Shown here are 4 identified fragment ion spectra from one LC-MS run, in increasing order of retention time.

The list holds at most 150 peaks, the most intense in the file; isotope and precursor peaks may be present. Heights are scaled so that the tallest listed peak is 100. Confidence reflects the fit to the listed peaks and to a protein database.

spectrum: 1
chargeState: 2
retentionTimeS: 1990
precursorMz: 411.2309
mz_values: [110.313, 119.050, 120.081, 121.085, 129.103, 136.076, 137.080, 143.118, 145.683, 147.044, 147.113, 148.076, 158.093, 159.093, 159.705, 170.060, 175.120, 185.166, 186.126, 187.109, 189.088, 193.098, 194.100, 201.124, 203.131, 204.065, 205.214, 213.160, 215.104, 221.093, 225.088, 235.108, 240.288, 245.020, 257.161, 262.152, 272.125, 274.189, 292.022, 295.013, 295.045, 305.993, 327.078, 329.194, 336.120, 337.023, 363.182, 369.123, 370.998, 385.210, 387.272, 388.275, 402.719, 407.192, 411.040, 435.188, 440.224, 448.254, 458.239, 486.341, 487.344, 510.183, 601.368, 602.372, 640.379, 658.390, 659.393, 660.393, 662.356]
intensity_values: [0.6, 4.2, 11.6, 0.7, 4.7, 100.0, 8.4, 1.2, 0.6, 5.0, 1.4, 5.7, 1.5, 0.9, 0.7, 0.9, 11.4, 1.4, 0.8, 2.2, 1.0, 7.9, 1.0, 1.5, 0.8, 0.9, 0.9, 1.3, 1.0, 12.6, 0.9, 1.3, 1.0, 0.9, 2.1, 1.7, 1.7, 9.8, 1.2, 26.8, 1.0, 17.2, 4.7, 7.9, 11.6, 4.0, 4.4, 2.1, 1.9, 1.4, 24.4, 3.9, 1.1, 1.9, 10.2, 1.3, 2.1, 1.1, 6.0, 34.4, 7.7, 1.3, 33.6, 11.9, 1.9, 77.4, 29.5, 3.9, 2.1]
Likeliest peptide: YGDVLVR, secure, 99%
Modified residues: none
Labelled peaks:
y1+: 175.120
y2+: 274.189
y3+: 387.272
y4+: 486.341
y5+: 601.368
y6+: 658.390
b2+: 221.093
b3+: 336.120
b4+: 435.188
y1-NH3+: 158.093
y2-NH3+: 257.161
y6-H2O+: 640.379
a2+: 193.098
a4+: 407.192
prec-NH3++: 402.719
internal VL-CO: 185.166
internal DV-CO: 187.109
internal VL: 213.160
internal DV: 215.104
internal GDV: 272.125
internal GDVL: 385.210
imm Y: 136.076
imm Y M+1: 137.080
a2+ M+1: 194.100
y3+ M+1: 388.275
y4+ M+1: 487.344
y5+ M+1: 602.372
y6+ M+1: 659.393
y6+ M+2: 660.393

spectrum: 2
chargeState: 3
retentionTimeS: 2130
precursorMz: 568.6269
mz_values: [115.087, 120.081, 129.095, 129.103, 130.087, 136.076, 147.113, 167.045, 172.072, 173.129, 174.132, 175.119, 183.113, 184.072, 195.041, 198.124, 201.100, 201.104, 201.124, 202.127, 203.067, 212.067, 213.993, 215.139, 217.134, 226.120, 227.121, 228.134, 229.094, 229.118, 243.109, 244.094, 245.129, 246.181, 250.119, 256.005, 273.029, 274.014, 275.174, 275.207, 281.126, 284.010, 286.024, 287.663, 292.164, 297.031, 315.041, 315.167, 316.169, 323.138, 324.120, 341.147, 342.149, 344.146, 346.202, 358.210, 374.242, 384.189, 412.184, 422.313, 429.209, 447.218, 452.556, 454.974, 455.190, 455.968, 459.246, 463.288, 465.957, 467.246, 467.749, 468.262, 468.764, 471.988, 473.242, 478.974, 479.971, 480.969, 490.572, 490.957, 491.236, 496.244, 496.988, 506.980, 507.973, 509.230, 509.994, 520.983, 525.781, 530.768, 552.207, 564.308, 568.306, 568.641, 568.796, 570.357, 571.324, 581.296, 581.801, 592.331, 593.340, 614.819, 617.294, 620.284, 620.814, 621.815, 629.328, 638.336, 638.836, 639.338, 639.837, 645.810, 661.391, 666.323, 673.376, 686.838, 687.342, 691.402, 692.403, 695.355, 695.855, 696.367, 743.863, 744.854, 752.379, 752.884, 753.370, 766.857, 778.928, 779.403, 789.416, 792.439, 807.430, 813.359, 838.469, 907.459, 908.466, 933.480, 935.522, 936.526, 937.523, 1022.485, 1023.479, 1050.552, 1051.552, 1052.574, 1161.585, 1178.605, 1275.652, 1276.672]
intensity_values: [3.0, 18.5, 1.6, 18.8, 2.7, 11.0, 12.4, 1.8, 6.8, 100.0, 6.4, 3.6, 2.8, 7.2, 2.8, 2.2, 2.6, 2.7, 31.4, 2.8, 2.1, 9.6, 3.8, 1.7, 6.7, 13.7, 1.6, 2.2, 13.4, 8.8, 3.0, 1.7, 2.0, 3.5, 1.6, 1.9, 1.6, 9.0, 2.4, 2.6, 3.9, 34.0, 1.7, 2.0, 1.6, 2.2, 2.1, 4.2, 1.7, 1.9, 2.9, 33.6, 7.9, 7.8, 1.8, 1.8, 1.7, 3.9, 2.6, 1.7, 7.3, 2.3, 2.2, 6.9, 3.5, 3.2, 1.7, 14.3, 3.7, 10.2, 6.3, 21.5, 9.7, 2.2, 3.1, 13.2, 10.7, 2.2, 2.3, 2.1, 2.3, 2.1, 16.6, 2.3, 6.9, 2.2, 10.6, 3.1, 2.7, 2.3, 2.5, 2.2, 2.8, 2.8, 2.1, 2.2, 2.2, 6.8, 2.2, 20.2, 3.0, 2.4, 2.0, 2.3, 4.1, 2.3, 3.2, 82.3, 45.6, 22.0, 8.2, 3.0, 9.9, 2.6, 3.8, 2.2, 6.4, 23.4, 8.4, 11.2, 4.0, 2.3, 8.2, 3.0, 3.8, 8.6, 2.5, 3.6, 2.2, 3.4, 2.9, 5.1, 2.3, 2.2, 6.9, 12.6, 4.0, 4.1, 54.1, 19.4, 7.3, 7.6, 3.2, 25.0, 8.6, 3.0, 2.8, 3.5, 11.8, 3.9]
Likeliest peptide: SLNNPQDPFVESTKK, secure, 99%
Modified residues: none
Protein's organism: Homo sapiens
Labelled peaks:
y1+: 147.113
y2+: 275.207
y4+: 463.288
y5+: 592.331
y6+: 691.402
y6++: 346.202
y7+: 838.469
y8+: 935.522
y8++: 468.262
y9+: 1050.552
y9++: 525.781
y10+: 1178.605
y11+: 1275.652
y11++: 638.336
y12++: 695.355
y13++: 752.379
b2+: 201.124
b3+: 315.167
b4+: 429.209
y1-H2O+: 129.103
y1-NH3+: 130.087
y5-H2O++: 287.663
y10-NH3+: 1161.585
y10-NH3++: 581.296
y11-H2O++: 629.328
y12-NH3++: 686.838
y13-NH3++: 743.863
b2-H2O+: 183.113
b4-NH3+: 412.184
b5-NH3+: 509.230
a2+: 173.129
internal PQ-CO: 198.124
internal NN-CO: 201.100
internal PF-CO: 217.134
internal PQ: 226.120
internal LN: 228.134
internal NN: 229.094
internal VE: 229.118
internal QD: 244.094
internal PF: 245.129
internal PQD: 341.147
internal NPQD: 455.190
internal PFVE: 473.242
imm F: 120.081
a2+ M+1: 174.132
b2+ M+1: 202.127
internal PQ M+1: 227.121
b3+ M+1: 316.169
internal PQD M+1: 342.149
y8++ M+1: 468.764
y10-NH3++ M+1: 581.801
y5+ M+1: 593.340
y11++ M+1: 638.836
y11++ M+2: 639.338
y11++ M+3: 639.837
y6+ M+1: 692.403
y12++ M+1: 695.855
y8+ M+1: 936.526
y8+ M+2: 937.523
y9+ M+1: 1051.552

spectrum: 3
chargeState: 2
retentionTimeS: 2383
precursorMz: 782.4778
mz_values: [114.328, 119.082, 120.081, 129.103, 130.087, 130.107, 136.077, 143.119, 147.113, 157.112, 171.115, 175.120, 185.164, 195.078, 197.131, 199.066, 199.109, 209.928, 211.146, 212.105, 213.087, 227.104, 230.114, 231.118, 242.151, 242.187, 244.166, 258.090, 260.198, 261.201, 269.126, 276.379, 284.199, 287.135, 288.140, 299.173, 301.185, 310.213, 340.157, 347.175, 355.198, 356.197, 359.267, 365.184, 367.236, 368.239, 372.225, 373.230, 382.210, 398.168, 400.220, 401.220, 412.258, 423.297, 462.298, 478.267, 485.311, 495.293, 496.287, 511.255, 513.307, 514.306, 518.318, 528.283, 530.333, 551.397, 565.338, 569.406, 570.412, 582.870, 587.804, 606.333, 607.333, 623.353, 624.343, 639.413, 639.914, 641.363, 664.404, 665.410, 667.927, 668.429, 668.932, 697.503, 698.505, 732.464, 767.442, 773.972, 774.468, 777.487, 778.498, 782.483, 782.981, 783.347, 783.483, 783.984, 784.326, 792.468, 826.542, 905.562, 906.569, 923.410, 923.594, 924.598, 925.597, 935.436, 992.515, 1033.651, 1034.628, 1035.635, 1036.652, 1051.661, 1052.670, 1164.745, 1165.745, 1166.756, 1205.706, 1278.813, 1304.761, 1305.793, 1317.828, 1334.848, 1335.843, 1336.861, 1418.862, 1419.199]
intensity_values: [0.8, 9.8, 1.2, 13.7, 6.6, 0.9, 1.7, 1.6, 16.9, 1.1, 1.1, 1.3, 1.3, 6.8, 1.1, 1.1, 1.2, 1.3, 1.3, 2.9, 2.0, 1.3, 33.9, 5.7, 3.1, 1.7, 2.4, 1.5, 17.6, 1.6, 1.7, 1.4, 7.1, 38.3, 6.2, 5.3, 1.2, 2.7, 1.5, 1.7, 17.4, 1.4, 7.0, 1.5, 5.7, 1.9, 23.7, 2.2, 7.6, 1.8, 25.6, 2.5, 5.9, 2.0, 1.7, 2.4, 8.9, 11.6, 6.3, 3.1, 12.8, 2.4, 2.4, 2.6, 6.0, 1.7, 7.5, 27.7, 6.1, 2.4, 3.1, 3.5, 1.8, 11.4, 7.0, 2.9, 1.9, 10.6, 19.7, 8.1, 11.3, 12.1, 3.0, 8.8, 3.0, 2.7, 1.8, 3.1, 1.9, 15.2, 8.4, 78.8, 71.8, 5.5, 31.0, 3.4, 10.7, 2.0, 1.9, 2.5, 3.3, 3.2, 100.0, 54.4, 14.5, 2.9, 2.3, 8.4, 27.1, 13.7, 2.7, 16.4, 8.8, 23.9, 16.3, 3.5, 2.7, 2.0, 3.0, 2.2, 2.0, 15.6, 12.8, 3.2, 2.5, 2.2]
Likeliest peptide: TQGLLQPEKPIVLK, secure, 99%
Modified residues: none
Protein's organism: Homo sapiens
Labelled peaks:
y1+: 147.113
y2+: 260.198
y3+: 359.267
y5+: 569.406
y6+: 697.503
y7+: 826.542
y8+: 923.594
y8++: 462.298
y9+: 1051.661
y10+: 1164.745
y10++: 582.870
y11++: 639.413
y12+: 1334.848
y12++: 667.927
b2+: 230.114
b3+: 287.135
b4+: 400.220
b5+: 513.307
b6+: 641.363
b11+: 1205.706
b12+: 1304.761
y1-H2O+: 129.103
y1-NH3+: 130.087
y2-H2O+: 242.187
y8-NH3+: 906.569
y9-H2O+: 1033.651
y9-NH3+: 1034.628
y12-NH3+: 1317.828
b2-H2O+: 212.105
b2-NH3+: 213.087
b3-H2O+: 269.126
b4-H2O+: 382.210
b5-H2O+: 495.293
b6-H2O+: 623.353
b6-NH3+: 624.343
a4+: 372.225
a5+: 485.311
prec-NH3++: 773.972
prec++: 782.483
internal GL-CO: 143.119
internal GL: 171.115
internal PE-CO: 199.109
internal PI: 211.146
internal PE: 227.104
internal LQ: 242.151
internal GLL: 284.199
internal QGL: 299.173
internal PIV: 310.213
internal PEK: 355.198
internal QGLL: 412.258
internal PIVL: 423.297
internal PEKPI: 565.338
internal PEKPIV: 664.404
y1-H2O+ M+1: 130.107
b2+ M+1: 231.118
y2+ M+1: 261.201
b3+ M+1: 288.140
a4+ M+1: 373.230
b4+ M+1: 401.220
b5+ M+1: 514.306
y5+ M+1: 570.412
y11++ M+1: 639.914
internal PEKPIV M+1: 665.410
y12++ M+1: 668.429
y12++ M+2: 668.932
y6+ M+1: 698.505
prec-NH3++ M+1: 774.468
prec++ M+1: 782.981
prec++ M+2: 783.483
prec++ M+3: 783.984
y8+ M+1: 924.598
y8+ M+2: 925.597
y9-NH3+ M+1: 1035.635
y9+ M+1: 1052.670
y10+ M+1: 1165.745
y10+ M+2: 1166.756
y12+ M+1: 1335.843

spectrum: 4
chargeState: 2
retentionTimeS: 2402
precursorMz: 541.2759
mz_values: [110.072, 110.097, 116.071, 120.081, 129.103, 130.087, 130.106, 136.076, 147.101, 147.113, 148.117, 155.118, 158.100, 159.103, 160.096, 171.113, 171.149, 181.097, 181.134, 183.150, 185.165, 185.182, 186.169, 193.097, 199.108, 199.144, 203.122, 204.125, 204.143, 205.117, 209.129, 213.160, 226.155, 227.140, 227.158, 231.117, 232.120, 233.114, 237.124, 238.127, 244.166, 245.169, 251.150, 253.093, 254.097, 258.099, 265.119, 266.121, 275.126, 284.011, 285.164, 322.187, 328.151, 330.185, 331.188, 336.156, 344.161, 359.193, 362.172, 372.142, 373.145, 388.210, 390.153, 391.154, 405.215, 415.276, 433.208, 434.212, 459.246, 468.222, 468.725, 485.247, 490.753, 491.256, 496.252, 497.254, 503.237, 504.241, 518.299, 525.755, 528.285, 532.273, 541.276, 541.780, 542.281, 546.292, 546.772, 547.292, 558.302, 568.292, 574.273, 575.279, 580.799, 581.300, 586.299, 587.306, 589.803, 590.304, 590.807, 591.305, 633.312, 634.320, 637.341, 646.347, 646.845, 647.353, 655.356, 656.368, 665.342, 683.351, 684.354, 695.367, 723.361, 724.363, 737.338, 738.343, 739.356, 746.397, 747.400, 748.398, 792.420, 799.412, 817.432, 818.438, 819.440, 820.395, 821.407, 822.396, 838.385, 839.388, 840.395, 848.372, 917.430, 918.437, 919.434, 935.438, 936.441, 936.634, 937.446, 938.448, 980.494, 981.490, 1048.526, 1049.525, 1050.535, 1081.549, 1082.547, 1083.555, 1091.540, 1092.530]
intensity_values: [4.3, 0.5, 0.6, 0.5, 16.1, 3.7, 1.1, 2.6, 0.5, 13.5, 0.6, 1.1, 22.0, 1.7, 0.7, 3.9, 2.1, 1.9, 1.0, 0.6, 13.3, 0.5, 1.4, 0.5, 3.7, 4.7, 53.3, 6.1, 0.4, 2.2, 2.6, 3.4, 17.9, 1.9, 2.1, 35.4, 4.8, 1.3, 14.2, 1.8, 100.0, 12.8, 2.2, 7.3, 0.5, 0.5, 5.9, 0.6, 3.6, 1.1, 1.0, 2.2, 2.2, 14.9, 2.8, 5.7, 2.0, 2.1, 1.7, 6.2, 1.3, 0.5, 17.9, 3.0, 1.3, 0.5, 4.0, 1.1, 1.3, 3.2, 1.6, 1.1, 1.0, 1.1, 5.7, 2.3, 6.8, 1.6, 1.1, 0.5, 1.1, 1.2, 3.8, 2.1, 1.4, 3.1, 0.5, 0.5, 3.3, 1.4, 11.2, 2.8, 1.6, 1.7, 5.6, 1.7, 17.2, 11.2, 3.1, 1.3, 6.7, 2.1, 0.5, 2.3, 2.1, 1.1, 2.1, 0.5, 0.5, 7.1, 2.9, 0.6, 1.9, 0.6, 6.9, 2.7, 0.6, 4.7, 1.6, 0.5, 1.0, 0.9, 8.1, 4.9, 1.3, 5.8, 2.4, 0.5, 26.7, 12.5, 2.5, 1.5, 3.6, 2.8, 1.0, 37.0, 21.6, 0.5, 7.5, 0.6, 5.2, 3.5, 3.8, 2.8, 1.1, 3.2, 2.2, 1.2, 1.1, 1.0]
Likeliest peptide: TYALHHDPK, secure, 99%
Modified residues: none
Protein's organism: Homo sapiens
Labelled peaks:
y1+: 147.113
y2+: 244.166
y3+: 359.193
y4+: 496.252
y5+: 633.312
y6+: 746.397
y7+: 817.432
y8+: 980.494
y8++: 490.753
b2+: 265.119
b3+: 336.156
b5+: 586.299
b6+: 723.361
b7+: 838.385
b8+: 935.438
b8++: 468.222
y1-H2O+: 129.103
y1-NH3+: 130.087
y2-H2O+: 226.155
y2-NH3+: 227.140
b5-H2O+: 568.292
b8-H2O+: 917.430
a2+: 237.124
a5+: 558.302
a6+: 695.367
prec-H2O++: 532.273
prec++: 541.276
prec+: 1081.549
internal LH: 251.150
internal HD: 253.093
internal HH: 275.126
internal ALH: 322.187
internal LHH: 388.210
internal HHD: 390.153
internal ALHH: 459.246
internal LHHD: 503.237
imm H: 110.072
imm Y: 136.076
y1-H2O+ M+1: 130.106
y1+ M+1: 148.117
y2-H2O+ M+1: 227.158
a2+ M+1: 238.127
y2+ M+1: 245.169
internal HD M+1: 254.097
b2+ M+1: 266.121
internal HHD M+1: 391.154
b8++ M+1: 468.725
y8++ M+1: 491.256
y4+ M+1: 497.254
internal LHHD M+1: 504.241
prec++ M+1: 541.780
prec++ M+2: 542.281
b5+ M+1: 587.306
y5+ M+1: 634.320
b6+ M+1: 724.363
y6+ M+1: 747.400
y6+ M+2: 748.398
y7+ M+1: 818.438
y7+ M+2: 819.440
b7+ M+1: 839.388
b7+ M+2: 840.395
b8-H2O+ M+1: 918.437
b8-H2O+ M+2: 919.434
b8+ M+1: 936.441
b8+ M+2: 937.446
b8+ M+3: 938.448
y8+ M+1: 981.490
prec+ M+1: 1082.547
prec+ M+2: 1083.555

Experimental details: Organism(s): Homo sapiens. The experiment used HCD for fragmentation.